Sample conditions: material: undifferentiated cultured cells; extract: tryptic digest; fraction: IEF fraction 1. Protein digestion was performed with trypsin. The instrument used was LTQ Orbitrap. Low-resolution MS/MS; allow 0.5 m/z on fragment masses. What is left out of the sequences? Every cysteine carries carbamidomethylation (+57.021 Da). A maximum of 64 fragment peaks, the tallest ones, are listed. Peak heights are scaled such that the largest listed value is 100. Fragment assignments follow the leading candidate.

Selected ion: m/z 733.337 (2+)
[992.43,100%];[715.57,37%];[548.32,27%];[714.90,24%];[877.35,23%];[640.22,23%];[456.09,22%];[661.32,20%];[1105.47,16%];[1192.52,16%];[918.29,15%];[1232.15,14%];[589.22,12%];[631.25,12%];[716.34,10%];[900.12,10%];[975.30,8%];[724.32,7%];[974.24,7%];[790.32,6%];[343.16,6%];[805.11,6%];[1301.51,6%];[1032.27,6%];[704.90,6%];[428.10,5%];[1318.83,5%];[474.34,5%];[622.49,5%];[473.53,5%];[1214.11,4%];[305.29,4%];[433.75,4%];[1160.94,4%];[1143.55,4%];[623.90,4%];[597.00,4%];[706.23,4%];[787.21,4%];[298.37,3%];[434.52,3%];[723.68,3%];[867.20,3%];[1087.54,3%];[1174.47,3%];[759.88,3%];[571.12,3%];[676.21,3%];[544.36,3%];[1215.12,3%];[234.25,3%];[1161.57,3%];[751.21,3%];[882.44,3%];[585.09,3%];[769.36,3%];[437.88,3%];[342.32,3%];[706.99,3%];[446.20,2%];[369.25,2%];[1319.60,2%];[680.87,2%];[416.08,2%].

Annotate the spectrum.
  343.16 b(4)-H2O
  416.08 y(4)-H2O
  446.20 a(5)
  456.09 b(5)-H2O
  548.32 y(5)
  571.12 b(6)-H2O
  589.22 b(6)
  631.25 y(12)-H2O²⁺
  640.22 y(12)²⁺
  661.32 y(6)
  676.21 b(7)
  724.32 precursor-H2O²⁺
  787.21 b(8)-H2O
  790.32 y(7)
  805.11 b(8)
  877.35 y(8)
  918.29 b(9)
  975.30 y(9)-NH3
  992.43 y(9)
  1032.27 b(10)
  1087.54 y(10)-H2O
  1105.47 y(10)
  1143.55 b(11)-H2O
  1161.57 b(11)
  1174.47 y(11)-H2O
  1192.52 y(11)
  1301.51 b(13)-H2O

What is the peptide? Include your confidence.
DASSIDSEINEASK
Estimated probability: 99%

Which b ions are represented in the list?
b6, b7, b8, b9, b10 and b11.